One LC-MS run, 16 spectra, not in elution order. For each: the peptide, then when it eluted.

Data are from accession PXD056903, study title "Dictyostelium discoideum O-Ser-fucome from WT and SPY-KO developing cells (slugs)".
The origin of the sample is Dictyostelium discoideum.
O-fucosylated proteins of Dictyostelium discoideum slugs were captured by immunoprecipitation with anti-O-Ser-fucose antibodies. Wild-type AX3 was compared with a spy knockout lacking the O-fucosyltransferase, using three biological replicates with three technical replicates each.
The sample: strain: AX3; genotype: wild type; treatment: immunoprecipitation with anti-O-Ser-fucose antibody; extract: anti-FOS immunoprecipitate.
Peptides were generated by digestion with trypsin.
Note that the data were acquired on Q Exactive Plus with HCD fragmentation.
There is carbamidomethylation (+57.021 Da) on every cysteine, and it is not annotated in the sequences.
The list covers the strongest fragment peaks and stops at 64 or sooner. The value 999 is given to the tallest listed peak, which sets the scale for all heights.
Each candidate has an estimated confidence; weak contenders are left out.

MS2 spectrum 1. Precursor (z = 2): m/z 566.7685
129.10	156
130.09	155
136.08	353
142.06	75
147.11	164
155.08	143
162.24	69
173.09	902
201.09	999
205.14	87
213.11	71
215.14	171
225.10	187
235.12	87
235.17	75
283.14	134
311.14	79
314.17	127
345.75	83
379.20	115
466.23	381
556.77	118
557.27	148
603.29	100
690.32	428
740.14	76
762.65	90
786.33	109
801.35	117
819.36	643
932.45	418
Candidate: AEIESHSTMK
ID confidence: very strong, 99%
Other candidates: nothing close
Fragment matches: 201.09 (b2); 173.09 (a2); 819.36 (y7); 690.32 (y6); 932.45 (y8); 466.23 (y4); 225.10 (SH internal); 147.11 (y1); 129.10 (y1-H2O); 130.09 (y1-NH3); 314.17 (b3); 801.35 (y7-H2O); 379.20 (y3); 603.29 (y5)
RT: 12.4 min

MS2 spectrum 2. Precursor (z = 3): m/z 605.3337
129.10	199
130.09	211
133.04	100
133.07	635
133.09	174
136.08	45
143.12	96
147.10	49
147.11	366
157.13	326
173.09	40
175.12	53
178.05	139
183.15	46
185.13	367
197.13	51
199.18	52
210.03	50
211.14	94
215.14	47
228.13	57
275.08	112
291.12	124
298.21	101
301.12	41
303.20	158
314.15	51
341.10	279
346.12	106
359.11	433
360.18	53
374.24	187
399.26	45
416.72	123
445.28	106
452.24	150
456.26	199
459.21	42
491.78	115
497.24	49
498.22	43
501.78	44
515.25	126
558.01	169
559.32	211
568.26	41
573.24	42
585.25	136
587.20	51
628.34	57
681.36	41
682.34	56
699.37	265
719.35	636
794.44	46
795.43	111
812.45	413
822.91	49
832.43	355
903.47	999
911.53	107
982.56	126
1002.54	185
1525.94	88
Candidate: LAITADNLVALCNAAGVK
ID confidence: very strong, 99%
Other candidates: nothing close
Fragment matches: 903.47 (y9); 719.35 (y7); 812.45 (b8); 185.13 (b2); 147.11 (y1); 832.43 (y8); 157.13 (a2); 699.37 (b7); 559.32 (y6); 130.09 (y1-NH3); 129.10 (y1-H2O); 374.24 (y4); 1002.54 (y10); 303.20 (y3); 452.24 (y9^2); 982.56 (b10); 416.72 (y8^2); 275.08 (CN internal); 911.53 (b9); 346.12 (CNA internal); 445.28 (y5); 298.21 (b3); 133.04 (Imm-C(cam)); 228.13 (NL internal); 682.34 (b7-NH3); 360.18 (y7^2); 197.13 (IT-H2O internal); 314.15 (NAAG internal); 215.14 (IT internal); 794.44 (b8-H2O); 399.26 (b4); 501.78 (y10^2); 459.21 (ALCN internal); 681.36 (b7-H2O); 301.12 (ADN internal); 173.09 (TA internal)
RT: 46.1 min

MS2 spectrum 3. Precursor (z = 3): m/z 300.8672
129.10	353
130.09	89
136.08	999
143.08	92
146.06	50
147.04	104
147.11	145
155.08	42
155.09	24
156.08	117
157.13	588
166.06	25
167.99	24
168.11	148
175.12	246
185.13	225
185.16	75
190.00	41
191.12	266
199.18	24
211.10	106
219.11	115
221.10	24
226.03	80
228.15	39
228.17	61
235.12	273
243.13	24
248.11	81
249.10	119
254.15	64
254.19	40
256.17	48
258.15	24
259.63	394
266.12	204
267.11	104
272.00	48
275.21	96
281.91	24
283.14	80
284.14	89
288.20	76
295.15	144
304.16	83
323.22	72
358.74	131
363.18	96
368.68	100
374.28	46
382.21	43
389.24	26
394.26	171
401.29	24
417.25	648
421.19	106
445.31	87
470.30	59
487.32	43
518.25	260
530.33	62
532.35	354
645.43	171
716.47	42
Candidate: IAALSAVKK
ID confidence: very strong, 99%
Other candidates: nothing close
Fragment matches: 157.13 (a2); 532.35 (y5); 129.10 (y1-H2O); 185.13 (b2); 394.26 (y8^2); 645.43 (y6); 147.11 (y1); 358.74 (y7^2); 275.21 (y2); 130.09 (y1-NH3); 445.31 (y4); 323.22 (y6^2); 228.17 (a3); 256.17 (b3); 374.28 (y3); 716.47 (y7); 258.15 (SAV internal)
RT: 18.5 min

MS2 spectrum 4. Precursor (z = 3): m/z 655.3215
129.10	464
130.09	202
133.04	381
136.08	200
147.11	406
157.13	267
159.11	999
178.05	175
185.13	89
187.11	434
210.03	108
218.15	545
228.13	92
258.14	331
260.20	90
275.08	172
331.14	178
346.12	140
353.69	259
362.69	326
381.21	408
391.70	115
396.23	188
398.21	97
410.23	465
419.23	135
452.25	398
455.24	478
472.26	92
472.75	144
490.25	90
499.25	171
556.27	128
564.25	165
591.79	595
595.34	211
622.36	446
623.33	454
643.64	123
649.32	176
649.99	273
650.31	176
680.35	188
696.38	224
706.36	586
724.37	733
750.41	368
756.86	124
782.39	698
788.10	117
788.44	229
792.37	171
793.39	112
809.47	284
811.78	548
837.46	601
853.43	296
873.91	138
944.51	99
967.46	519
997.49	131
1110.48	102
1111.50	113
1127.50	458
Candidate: RGPSGPATLCNACGLAYAK
ID confidence: very strong, 99%
Other candidates: nothing close
Fragment matches: 724.37 (b8); 782.39 (y7); 837.46 (b9); 591.79 (b12^2); 706.36 (b8-H2O); 218.15 (y2); 967.46 (y9); 455.24 (b5); 410.23 (b9-H2O^2); 129.10 (y1-H2O); 1127.50 (y10); 623.33 (b7); 622.36 (y6); 381.21 (y3); 147.11 (y1); 452.25 (y4); 133.04 (Imm-C(cam)); 362.69 (b8^2); 853.43 (y8); 809.47 (a9); 157.13 (LA-CO internal); 353.69 (b8-H2O^2); 696.38 (a8); 595.34 (a7); 130.09 (y1-NH3); 136.08 (Imm-Y); 331.14 (CGL internal); 649.32 (precursor-H2O^3); 275.08 (CN internal); 792.37 (b16^2); 499.25 (b10^2); 564.25 (y10^2); 346.12 (CNA internal); 873.91 (b17^2); 419.23 (b9^2); 997.49 (b10); 556.27 (b11^2); 756.86 (b15^2); 391.70 (y7^2); 1110.48 (y10-NH3); 398.21 (b4); 490.25 (b10-H2O^2); 185.13 (LA internal)
RT: 28.4 min

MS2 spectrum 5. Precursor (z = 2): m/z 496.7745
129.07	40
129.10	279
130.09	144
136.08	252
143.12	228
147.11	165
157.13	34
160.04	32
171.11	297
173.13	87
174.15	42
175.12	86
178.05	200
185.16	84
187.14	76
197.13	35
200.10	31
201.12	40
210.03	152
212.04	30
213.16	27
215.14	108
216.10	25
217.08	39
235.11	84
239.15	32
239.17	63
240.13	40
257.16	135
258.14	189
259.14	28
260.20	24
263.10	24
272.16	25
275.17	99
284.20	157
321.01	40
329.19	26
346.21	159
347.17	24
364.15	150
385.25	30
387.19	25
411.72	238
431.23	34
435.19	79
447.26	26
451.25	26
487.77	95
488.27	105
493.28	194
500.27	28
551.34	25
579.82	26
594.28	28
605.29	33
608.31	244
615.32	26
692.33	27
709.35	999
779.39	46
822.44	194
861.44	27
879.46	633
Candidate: LGITDFAQK
ID confidence: very strong, 99%
Other candidates: nothing close
Fragment matches: 709.35 (y6); 879.46 (y8); 171.11 (b2); 129.10 (y1-H2O); 608.31 (y5); 411.72 (y7^2); 143.12 (a2); 822.44 (y7); 493.28 (y4); 258.14 (y2-NH3); 147.11 (y1); 346.21 (y3); 284.20 (b3); 364.15 (TDF internal); 130.09 (y1-NH3); 257.16 (y2-H2O); 215.14 (IT internal); 488.27 (precursor-H2O^2 13C); 275.17 (y2); 487.77 (precursor-H2O^2); 235.11 (DF-CO internal); 435.19 (TDFA internal); 187.14 (IT-CO internal); 217.08 (TD internal); 197.13 (IT-H2O internal); 431.23 (y8-H2O^2); 200.10 (AQ internal); 385.25 (b4); 500.27 (b5); 692.33 (y6-NH3); 861.44 (y8-H2O); 329.19 (y3-NH3); 387.19 (GITD internal); 272.16 (GIT internal); 347.17 (FAQ internal); 263.10 (DF internal)
RT: 33.5 min

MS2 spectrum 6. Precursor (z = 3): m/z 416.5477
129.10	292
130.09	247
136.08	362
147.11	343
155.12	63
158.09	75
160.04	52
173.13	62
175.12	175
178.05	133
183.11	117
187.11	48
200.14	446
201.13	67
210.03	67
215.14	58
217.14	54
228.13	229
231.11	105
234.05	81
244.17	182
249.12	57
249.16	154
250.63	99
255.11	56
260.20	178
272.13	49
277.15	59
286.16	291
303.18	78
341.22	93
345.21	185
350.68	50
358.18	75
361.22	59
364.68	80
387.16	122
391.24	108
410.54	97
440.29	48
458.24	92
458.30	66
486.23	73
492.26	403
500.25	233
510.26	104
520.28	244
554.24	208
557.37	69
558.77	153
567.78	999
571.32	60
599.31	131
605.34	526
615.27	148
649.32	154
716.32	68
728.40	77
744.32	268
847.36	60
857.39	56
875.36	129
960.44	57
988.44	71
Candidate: IDRDVEEMLK
ID confidence: very strong, 99%
Other candidates: nothing close
Fragment matches: 567.78 (y9^2); 147.11 (y1); 129.10 (y1-H2O); 130.09 (y1-NH3); 520.28 (y4); 500.25 (b4); 260.20 (y2); 649.32 (y5); 558.77 (y9-H2O^2); 599.31 (b5); 387.16 (DRD internal); 391.24 (y3); 510.26 (y8^2); 250.63 (b4^2); 410.54 (precursor-H2O^3); 364.68 (b6^2); 486.23 (DRDV internal); 988.44 (b8); 201.13 (a2); 571.32 (a5); 960.44 (a8)
RT: 28.7 min

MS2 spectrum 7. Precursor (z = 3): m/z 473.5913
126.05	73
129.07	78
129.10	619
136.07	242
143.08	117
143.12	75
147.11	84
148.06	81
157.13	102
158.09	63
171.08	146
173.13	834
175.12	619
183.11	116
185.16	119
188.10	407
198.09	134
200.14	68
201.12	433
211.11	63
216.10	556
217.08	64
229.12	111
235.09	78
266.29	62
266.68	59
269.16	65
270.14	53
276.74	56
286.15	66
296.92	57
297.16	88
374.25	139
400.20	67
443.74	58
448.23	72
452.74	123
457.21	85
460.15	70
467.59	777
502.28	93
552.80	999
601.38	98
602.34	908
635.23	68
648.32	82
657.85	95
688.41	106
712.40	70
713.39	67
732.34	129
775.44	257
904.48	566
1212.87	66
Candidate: NTVTVESSQVAKR
ID confidence: very strong, 99%
Other candidates: nothing close
Fragment matches: 552.80 (y10^2); 602.34 (y11^2); 173.13 (TV-CO internal); 467.59 (precursor-H2O^3); 175.12 (y1); 904.48 (y8); 216.10 (b2); 201.12 (TV internal); 188.10 (a2); 775.44 (y7); 374.25 (y3); 198.09 (b2-H2O); 452.74 (y8^2); 183.11 (TV-H2O internal); 229.12 (VE internal); 688.41 (y6); 601.38 (y5); 502.28 (y9^2); 297.16 (b3-H2O); 200.14 (AK internal); 217.08 (ES internal); 211.11 (VE-H2O internal); 158.09 (y1-NH3); 443.74 (y8-H2O^2)
RT: 17.2 min

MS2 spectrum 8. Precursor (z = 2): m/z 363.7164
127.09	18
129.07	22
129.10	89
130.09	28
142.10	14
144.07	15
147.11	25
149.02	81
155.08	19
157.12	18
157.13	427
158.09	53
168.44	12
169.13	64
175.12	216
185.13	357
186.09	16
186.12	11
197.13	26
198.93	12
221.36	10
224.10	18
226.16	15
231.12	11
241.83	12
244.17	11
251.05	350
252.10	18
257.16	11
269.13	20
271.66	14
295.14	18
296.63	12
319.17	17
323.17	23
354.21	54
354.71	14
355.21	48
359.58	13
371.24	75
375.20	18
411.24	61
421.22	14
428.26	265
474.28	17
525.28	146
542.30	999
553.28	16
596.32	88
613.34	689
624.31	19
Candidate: IANGPVR
ID confidence: very strong, 99%
Other candidates: nothing close
Fragment matches: 542.30 (y5); 613.34 (y6); 157.13 (a2); 185.13 (b2); 428.26 (y4); 175.12 (y1); 525.28 (y5-NH3); 596.32 (y6-NH3); 371.24 (y3); 169.13 (PV-CO internal); 411.24 (y4-NH3); 354.21 (y3-NH3); 158.09 (y1-NH3); 355.21 (precursor-NH3^2); 197.13 (PV internal); 269.13 (NGP internal); 155.08 (GP internal); 127.09 (GP-CO internal); 186.09 (AN internal); 271.66 (y5^2); 354.71 (precursor-H2O^2); 257.16 (y2-NH3)
RT: 12.9 min

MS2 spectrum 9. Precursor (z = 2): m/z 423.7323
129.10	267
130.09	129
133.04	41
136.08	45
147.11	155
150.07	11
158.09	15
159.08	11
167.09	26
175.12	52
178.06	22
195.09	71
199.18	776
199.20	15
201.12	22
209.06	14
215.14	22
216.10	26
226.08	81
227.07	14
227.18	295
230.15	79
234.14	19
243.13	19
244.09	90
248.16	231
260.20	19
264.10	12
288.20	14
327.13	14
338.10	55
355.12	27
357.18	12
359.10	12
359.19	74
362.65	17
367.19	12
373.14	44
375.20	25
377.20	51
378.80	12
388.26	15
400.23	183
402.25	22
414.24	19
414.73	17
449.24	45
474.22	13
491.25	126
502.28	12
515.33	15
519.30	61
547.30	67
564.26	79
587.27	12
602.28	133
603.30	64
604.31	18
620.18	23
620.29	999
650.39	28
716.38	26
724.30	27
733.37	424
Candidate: LLENETK
ID confidence: very strong, 99%
Other candidates: nothing close
Fragment matches: 620.29 (y5); 199.18 (a2); 733.37 (y6); 227.18 (b2); 129.10 (y1-H2O); 248.16 (y2); 147.11 (y1); 602.28 (y5-H2O); 130.09 (y1-NH3); 491.25 (y4); 244.09 (EN internal); 226.08 (EN-H2O internal); 230.15 (y2-H2O); 359.19 (y3-H2O); 377.20 (y3); 373.14 (ENE internal); 355.12 (ENE-H2O internal); 216.10 (EN-CO internal); 215.14 (LE-CO internal); 243.13 (LE internal); 414.73 (precursor-H2O^2); 474.22 (y4-NH3); 367.19 (y6^2); 357.18 (LEN internal)
RT: 15.5 min

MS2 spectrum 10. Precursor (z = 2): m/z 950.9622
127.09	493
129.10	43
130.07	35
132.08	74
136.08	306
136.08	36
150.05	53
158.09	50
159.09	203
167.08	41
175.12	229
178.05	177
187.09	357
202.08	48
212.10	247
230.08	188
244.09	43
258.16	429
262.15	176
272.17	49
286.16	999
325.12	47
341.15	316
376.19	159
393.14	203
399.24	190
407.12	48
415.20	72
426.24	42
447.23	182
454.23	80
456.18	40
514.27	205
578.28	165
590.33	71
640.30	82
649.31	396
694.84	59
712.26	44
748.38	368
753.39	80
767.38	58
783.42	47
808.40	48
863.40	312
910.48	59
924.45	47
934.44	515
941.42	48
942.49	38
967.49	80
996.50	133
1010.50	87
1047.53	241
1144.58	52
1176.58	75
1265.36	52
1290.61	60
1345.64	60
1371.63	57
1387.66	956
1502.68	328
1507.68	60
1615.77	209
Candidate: VWIDPNEIADVAMANSR
ID confidence: very strong, 99%
Other candidates: nothing close
Fragment matches: 286.16 (b2); 1387.66 (y13); 934.44 (y9); 258.16 (a2); 649.31 (y6); 748.38 (y7); 1502.68 (y14); 341.15 (PNE internal); 863.40 (y8); 212.10 (PN internal); 1047.53 (y10); 175.12 (y1); 1615.77 (y15); 514.27 (b4); 159.09 (Imm-W); 399.24 (b3); 447.23 (y4); 262.15 (y2); 578.28 (y5); 376.19 (y3); 967.49 (b8); 454.23 (PNEI internal); 1176.58 (y11); 415.20 (WID internal); 1290.61 (y12); 158.09 (y1-NH3); 202.08 (NS internal); 244.09 (NE internal); 456.18 (DPNE internal)
RT: 50.6 min

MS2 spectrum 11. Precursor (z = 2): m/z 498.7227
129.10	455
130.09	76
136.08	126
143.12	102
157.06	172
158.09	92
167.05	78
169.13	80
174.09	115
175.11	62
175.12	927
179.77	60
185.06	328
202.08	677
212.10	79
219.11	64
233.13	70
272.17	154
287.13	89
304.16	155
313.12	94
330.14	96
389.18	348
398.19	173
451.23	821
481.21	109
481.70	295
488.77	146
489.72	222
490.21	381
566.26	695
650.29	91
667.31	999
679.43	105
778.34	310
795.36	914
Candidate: SNQTDFER
ID confidence: very strong, 99%
Other candidates: nothing close
Fragment matches: 667.31 (y5); 175.12 (y1); 795.36 (y6); 451.23 (y3); 566.26 (y4); 202.08 (b2); 490.21 (precursor-NH3^2); 389.18 (y6-H2O^2); 185.06 (b2-NH3); 778.34 (y6-NH3); 489.72 (precursor-H2O^2); 398.19 (y6^2); 304.16 (y2); 174.09 (a2); 330.14 (b3); 313.12 (b3-NH3); 158.09 (y1-NH3); 287.13 (y2-NH3)
RT: 15.7 min

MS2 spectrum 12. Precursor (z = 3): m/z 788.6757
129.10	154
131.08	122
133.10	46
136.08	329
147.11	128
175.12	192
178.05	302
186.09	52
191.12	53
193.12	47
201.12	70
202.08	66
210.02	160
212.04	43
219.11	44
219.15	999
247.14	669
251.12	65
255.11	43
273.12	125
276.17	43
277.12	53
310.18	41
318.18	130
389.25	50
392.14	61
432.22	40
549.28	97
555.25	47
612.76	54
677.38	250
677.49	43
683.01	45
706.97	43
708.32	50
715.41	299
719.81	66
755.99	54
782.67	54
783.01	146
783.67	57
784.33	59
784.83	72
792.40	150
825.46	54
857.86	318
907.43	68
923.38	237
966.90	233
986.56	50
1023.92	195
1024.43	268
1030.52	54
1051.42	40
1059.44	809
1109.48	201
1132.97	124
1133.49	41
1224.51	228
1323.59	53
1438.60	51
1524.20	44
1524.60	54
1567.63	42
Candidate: VFANSMFEDVDSDDDKCITR
ID confidence: very strong, 99%
Other candidates: nothing close
Fragment matches: 219.15 (a2); 1059.44 (y18^2); 247.14 (b2); 857.86 (y14^2); 1024.43 (y17^2 13C); 677.38 (y5); 923.38 (y15^2); 966.90 (y16^2); 1224.51 (y10); 1109.48 (y9); 1023.92 (y17^2); 175.12 (y1); 792.40 (y6); 783.01 (precursor-NH3^3); 318.18 (b3); 273.12 (ANS internal); 1132.97 (y19^2); 549.28 (y4); 784.83 (y13^2 13C); 907.43 (y7); 202.08 (NS internal); 719.81 (y12^2); 392.14 (FED internal); 784.33 (y13^2); 782.67 (precursor-H2O^3); 612.76 (y10^2); 1323.59 (y11); 277.12 (FE internal); 191.12 (FA-CO internal); 186.09 (AN internal); 1438.60 (y12); 389.25 (y3); 555.25 (y9^2); 219.11 (FA internal); 276.17 (y2); 255.11 (ANS-H2O internal); 1567.63 (y13); 432.22 (b4)
RT: 37.7 min

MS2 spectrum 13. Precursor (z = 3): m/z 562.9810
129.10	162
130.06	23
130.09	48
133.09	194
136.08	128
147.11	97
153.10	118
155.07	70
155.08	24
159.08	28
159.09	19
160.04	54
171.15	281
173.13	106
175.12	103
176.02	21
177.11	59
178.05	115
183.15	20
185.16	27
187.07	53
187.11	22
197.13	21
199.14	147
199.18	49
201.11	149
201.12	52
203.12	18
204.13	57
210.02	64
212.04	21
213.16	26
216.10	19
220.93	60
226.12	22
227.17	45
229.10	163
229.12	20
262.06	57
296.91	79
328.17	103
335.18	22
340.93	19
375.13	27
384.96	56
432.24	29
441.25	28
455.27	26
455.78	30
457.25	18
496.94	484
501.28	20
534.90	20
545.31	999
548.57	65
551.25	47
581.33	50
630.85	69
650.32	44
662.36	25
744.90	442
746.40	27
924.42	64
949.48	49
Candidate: VVPMVLVGNKVESMGK
ID confidence: very strong, 99%
Other candidates: nothing close
Fragment matches: 496.94 (y14^3); 744.90 (y14^2); 171.15 (a2); 129.10 (y1-H2O); 199.14 (b2); 328.17 (VPM internal); 147.11 (y1); 630.85 (y12^2); 204.13 (y2); 581.33 (y11^2); 949.48 (y9); 130.09 (y1-NH3); 551.25 (y5); 650.32 (y6); 441.25 (PMVL internal); 335.18 (y3); 187.11 (y2-NH3)
RT: 36.2 min

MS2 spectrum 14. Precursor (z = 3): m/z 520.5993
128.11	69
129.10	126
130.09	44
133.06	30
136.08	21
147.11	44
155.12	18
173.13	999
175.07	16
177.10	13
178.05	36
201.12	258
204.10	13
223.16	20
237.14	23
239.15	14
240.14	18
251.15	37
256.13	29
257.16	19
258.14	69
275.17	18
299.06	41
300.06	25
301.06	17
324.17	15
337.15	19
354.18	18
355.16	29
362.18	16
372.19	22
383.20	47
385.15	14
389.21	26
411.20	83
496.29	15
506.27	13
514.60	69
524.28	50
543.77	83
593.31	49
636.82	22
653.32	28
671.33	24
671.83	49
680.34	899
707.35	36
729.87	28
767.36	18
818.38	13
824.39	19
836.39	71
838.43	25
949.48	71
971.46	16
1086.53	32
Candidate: TVSSVHLENGFNQK
ID confidence: very strong, 99%
Other candidates: nothing close
Fragment matches: 173.13 (a2); 680.34 (y12^2); 201.12 (b2); 129.10 (y1-H2O); 543.77 (y9^2); 411.20 (SSVH internal); 836.39 (y7); 949.48 (y8); 258.14 (y2-NH3); 514.60 (precursor-H2O^3); 593.31 (y5); 671.83 (y12-NH3^2); 130.09 (y1-NH3); 147.11 (y1); 251.15 (HL internal); 707.35 (y6); 1086.53 (y9); 729.87 (y13^2); 389.21 (y3); 671.33 (y12-H2O^2); 237.14 (VH internal); 372.19 (y3-NH3); 636.82 (y11^2); 223.16 (HL-CO internal); 257.16 (y2-H2O); 275.17 (y2); 354.18 (y6^2); 175.07 (SS internal); 324.17 (SVH internal); 818.38 (y7-H2O)
RT: 24.3 min

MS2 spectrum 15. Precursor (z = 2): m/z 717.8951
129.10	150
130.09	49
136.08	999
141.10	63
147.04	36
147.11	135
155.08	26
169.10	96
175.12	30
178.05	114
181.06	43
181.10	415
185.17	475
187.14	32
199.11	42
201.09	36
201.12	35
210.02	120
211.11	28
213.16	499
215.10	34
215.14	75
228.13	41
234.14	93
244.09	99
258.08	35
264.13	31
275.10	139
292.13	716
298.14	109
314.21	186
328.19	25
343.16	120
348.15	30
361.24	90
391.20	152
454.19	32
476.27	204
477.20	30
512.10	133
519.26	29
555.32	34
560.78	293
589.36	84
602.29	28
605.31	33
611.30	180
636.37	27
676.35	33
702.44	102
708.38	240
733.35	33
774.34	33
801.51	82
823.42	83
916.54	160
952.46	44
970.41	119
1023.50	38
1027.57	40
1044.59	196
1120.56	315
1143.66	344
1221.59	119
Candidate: YQVQDVLLDTIK
ID confidence: very strong, 99%
Other candidates: nothing close
Fragment matches: 136.08 (Imm-Y); 292.13 (b2); 1143.66 (y10); 476.27 (y4); 1044.59 (y9); 916.54 (y8); 391.20 (b3); 129.10 (y1-H2O); 275.10 (b2-NH3); 147.11 (y1); 343.16 (VQD internal); 702.44 (y6); 244.09 (QD internal); 361.24 (y3); 589.36 (y5); 801.51 (y7); 215.14 (TI internal); 130.09 (y1-NH3); 228.13 (QV internal); 1027.57 (y9-NH3); 215.10 (DV internal); 733.35 (b6); 187.14 (TI-CO internal); 264.13 (a2); 519.26 (b4); 636.37 (y11^2); 328.19 (DVL internal)
Another precursor seems to contribute: VLTPAEFAEEISK, 2+, precursor 717.38. Ions: 213.16 (b2); 234.14 (y2); 314.21 (b3); 605.31 (y5); 823.42 (y7); 952.46 (y8); 1023.50 (y9); 1120.56 (y10)
RT: 45.2 min

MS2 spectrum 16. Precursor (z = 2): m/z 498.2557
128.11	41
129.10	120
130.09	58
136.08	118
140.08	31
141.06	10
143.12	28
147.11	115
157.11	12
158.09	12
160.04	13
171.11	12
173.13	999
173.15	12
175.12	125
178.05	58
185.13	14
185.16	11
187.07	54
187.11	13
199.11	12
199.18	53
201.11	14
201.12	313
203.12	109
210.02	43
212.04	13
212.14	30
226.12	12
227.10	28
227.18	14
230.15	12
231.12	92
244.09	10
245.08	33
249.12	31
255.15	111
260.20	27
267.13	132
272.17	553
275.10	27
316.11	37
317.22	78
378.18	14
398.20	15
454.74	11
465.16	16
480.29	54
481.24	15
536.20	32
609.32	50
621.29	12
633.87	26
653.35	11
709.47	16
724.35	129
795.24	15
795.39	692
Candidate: SLADEYGIK
ID confidence: very strong, 99%
Other candidates: nothing close
Fragment matches: 173.13 (a2); 795.39 (y7); 201.12 (b2); 724.35 (y6); 129.10 (y1-H2O); 136.08 (Imm-Y); 147.11 (y1); 317.22 (y3); 130.09 (y1-NH3); 187.07 (AD internal); 609.32 (y5); 316.11 (ADE internal); 245.08 (DE internal); 143.12 (GI-CO internal); 260.20 (y2); 465.16 (DEYG internal); 398.20 (y7^2); 185.13 (LA internal); 171.11 (GI internal); 454.74 (y8^2)
RT: 29.2 min